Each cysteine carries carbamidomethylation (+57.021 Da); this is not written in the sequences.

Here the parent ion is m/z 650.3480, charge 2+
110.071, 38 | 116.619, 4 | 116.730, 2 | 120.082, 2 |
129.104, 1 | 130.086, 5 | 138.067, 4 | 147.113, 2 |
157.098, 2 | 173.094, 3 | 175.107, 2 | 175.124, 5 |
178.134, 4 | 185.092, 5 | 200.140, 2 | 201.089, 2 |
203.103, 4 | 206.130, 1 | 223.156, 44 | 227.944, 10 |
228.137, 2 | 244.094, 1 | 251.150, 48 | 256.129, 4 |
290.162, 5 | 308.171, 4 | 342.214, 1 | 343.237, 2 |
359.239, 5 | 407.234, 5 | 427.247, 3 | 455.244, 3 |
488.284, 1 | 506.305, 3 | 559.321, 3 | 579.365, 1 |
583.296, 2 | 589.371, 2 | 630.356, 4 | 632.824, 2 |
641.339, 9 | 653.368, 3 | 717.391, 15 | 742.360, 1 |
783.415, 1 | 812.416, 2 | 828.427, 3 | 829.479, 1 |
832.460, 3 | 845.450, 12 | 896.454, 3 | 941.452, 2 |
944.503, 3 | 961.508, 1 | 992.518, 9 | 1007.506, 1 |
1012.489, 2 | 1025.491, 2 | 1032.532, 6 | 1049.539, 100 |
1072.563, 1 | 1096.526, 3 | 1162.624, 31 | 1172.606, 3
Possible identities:
#1 HLGFQSAAEALR [99%]
Mods: none
Formula: C57H90N18O17
Calculated monoisotopic mass: 1298.6731 Da
Share of listed intensity explained: 76%
Bonds covered: 10 of 11
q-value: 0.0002
Taxon: Heterocephalus glaber
Peak identities:
1049.539: y10
251.150: b2
223.156: a2
110.071: Imm-H
1162.624: y11
717.391: y7
845.450: y8
992.518: y9
641.339: precursor-H2O(2+)
290.162: b3-H2O
359.239: y3
630.356: y6
308.171: b3
427.247: a4
559.321: y5
828.427: y8-NH3
455.244: b4
173.094: internal-AE-CO
201.089: internal-AE
120.082: Imm-F
941.452: b9
583.296: b5
1012.489: b10
488.284: y4
342.214: y3-NH3
Another precursor seems to contribute: TTAENEFVM[Oxidation]LK/2 at m/z 649.82, with y1 147.113, b2 203.103, y3 407.234, y4 506.305, y5 653.368, y7 896.454

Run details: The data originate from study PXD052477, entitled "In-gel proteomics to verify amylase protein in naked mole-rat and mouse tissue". The study's record names Mus musculus and Heterocephalus glaber. Recorded for this sample: extract: in-gel tryptic digest. The peptides result from digestion with trypsin. How were the spectra acquired? On Orbitrap Exploris 480, using HCD.